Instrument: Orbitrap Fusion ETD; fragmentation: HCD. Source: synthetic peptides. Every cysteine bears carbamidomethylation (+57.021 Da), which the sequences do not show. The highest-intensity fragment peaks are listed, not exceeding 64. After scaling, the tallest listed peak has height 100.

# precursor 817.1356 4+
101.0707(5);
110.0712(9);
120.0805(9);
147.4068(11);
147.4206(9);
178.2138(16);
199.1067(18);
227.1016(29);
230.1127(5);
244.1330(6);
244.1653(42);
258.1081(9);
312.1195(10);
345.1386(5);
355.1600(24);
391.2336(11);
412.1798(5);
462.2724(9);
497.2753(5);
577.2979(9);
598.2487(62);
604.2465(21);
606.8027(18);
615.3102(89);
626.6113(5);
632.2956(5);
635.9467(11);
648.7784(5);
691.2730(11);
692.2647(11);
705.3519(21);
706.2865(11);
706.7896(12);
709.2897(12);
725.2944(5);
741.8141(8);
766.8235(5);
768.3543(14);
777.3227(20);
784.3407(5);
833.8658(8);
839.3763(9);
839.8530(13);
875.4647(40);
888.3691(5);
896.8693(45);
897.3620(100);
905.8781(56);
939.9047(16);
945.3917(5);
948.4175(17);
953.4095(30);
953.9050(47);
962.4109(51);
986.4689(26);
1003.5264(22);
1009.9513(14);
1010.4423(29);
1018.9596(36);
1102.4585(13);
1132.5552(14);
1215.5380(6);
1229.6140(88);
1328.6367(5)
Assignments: 244.1653 -> y2, 391.2336 -> y3, 462.2724 -> y4, 577.2979 -> y5, 705.3519 -> y6, 875.4647 -> y8, 1003.5264 -> y9, 1132.5552 -> y10, 1229.6140 -> y11, 615.3102 -> y11(2+), 258.1081 -> b2, 709.2897 -> b7, 784.3407 -> b15(2+), 905.8781 -> b17(2+), 604.2465 -> b17(3+), 962.4109 -> b18(2+), 1018.9596 -> b19(2+), 606.8027 -> y11-17(2+), 312.1195 -> b3-17, 691.2730 -> b7-18, 692.2647 -> b7-17, 725.2944 -> b14-17(2+), 839.8530 -> b16-17(2+), 896.8693 -> b17-18(2+), 897.3620 -> b17-17(2+), 953.4095 -> b18-18(2+), 953.9050 -> b18-17(2+), 1009.9513 -> b19-18(2+), 1010.4423 -> b19-17(2+), 1215.5380 -> b23-18(2+), 101.0707 -> a1, 230.1127 -> a2, 199.1067 -> internal PE-28, 227.1016 -> internal PE, 345.1386 -> internal TQD, 355.1600 -> internal PEQ, 412.1798 -> internal PEQG, 110.0712 -> imm H, 120.0805 -> imm F
Candidates, best first:
* QEAADGHPAMSSHFTQDLLPEQGIQDAFPK - 90%
Chemical formula: C142H213N39O48S
Theoretical neutral mass: 3264.5146 Da
Error: -0.4 ppm
Explained intensity: 76%
Bonds covered: 14 of 29
Observed mass: 3264.513 Da
Order not fixed by the main ion series: Q1-E2, A3-H7, P8-T15, Q16-D17, G23-I24, P29-K30